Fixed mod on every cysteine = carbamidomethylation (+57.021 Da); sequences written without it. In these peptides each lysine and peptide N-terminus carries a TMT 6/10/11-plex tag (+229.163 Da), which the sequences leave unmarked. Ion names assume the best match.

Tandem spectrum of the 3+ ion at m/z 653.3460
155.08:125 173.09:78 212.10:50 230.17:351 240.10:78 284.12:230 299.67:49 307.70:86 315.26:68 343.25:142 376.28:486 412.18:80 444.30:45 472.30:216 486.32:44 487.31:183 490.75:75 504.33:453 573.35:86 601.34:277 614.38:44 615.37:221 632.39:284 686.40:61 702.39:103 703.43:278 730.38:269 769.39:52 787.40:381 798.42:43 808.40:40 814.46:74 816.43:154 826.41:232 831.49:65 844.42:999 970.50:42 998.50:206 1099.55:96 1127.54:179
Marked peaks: 376.28 [y1 +K]; 504.33 [y2 +Q]; 632.39 [y3 +Q]; 703.43 [y4 +A]; 831.49 [y5 +Q]; 343.25 [b1 +L]; 472.30 [b2 +E]; 601.34 [b3 +E]; 730.38 [b4 +E]; 787.40 [b5 +G]; 844.42 [b6 +G]; 998.50 [b8 +PG]; 1127.54 [b9 +E]; 486.32 [y2-18]; 487.31 [y2-17]; 614.38 [y3-18]; 615.37 [y3-17]; 686.40 [y4-17]; 814.46 [y5-17]; 769.39 [b5-18]; 826.41 [b6-18]; 315.26 [a1]; 444.30 [a2]; 573.35 [a3]; 702.39 [a4]; 816.43 [a6]; 970.50 [a8]; 1099.55 [a9]; 155.08 [int. GP]; 212.10 [int. GGP]; 284.12 [int. PGE]; 412.18 [int. PGEQ]; 230.17 [intact tag]
Putative peptide: LEEEGGPGEQAQQK, firm
Formula: C77[13C]8H138N20[15N]2O30; Theoretical neutral mass: 1957.0158 Da; Precursor mass error: +0.2 ppm; Intensity explained: 94%; Protein: Transcription elongation factor A like 5 (Tceal5, M0RDJ7); Position in protein: 82-95; Organism: Rattus norvegicus; Neutral mass: 1957.016 Da

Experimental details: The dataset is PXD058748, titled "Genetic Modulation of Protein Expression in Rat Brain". The biological source of the sample is Rattus norvegicus. Conditions of this sample: material: whole brain. Proteolytic enzyme: trypsin. Fragmentation: HCD; instrument: Orbitrap Fusion.